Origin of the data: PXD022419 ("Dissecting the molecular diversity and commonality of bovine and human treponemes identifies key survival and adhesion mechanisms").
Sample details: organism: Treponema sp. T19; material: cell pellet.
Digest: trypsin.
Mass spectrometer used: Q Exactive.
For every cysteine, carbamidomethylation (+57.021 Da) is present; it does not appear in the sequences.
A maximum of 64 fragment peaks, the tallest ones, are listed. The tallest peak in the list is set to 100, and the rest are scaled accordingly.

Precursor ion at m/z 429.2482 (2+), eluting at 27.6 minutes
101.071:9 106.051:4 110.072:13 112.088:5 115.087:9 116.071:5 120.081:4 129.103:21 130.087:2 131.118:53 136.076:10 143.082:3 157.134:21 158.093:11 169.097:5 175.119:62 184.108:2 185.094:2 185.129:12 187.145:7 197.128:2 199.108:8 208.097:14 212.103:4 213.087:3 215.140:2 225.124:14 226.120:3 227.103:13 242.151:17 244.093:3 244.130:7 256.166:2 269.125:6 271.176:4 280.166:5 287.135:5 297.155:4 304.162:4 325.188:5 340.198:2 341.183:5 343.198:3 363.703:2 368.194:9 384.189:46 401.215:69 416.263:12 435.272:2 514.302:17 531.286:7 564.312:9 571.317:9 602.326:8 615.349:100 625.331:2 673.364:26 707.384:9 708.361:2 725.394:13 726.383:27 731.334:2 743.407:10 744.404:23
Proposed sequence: LAAADQLR
Match confidence: 0.99
Other candidates: none
Mods: none | Mass error: +6.0 ppm | Matched intensity: 25% | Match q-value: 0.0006 | Protein match: DUF2764 domain-containing protein (HMPREF9195_00222, A0AA87NRQ1) | Residues: 127-134 | Neutral mass: 856.482 Da | Order taken from the database: Q6-L7
Marked peaks: {"175.12": "y1", "416.26": "y3", "531.29": "y4", "602.33": "y5", "673.36": "y6", "744.40": "y7", "185.13": "b2", "256.17": "b3", "158.09": "y1-NH3", "271.18": "y2-NH3", "363.70": "y7-H2O++", "157.13": "a2", "101.07": "Imm-Q", "112.09": "Imm-R-NH3"}